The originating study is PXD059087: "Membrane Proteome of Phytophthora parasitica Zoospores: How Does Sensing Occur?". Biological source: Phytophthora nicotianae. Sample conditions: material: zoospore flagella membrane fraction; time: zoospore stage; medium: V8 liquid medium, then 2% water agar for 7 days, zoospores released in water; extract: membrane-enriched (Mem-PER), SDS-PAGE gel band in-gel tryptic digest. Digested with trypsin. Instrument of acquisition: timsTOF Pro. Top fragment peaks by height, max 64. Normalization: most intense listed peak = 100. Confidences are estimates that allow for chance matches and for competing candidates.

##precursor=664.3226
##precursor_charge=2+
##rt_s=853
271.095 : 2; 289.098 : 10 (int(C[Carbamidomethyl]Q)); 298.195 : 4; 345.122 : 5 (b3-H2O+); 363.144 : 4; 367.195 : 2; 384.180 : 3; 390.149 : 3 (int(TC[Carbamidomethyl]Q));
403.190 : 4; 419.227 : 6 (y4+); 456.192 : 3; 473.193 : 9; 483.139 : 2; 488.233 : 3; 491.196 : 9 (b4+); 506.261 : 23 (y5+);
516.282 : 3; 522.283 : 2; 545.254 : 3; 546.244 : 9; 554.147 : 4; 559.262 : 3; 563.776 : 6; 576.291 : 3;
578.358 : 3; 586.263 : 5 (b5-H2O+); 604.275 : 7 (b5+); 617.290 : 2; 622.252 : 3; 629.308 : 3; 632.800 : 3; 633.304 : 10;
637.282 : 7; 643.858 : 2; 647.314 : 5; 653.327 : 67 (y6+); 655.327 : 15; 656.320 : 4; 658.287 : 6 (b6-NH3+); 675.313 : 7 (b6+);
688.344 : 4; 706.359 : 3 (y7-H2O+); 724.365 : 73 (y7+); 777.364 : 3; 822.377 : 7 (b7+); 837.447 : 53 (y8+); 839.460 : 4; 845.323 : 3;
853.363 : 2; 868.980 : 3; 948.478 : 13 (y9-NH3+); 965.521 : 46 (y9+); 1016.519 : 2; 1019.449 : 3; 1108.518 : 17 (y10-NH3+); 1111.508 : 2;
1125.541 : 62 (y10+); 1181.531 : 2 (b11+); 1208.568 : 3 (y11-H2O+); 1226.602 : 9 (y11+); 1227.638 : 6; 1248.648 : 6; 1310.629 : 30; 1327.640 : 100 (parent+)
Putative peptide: TTC[Carbamidomethyl]QLAFSGNTK - 0.99
Error: +5.2 ppm; Intensity explained: 73%; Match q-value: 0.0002; Residues the ladder does not order: G9-T11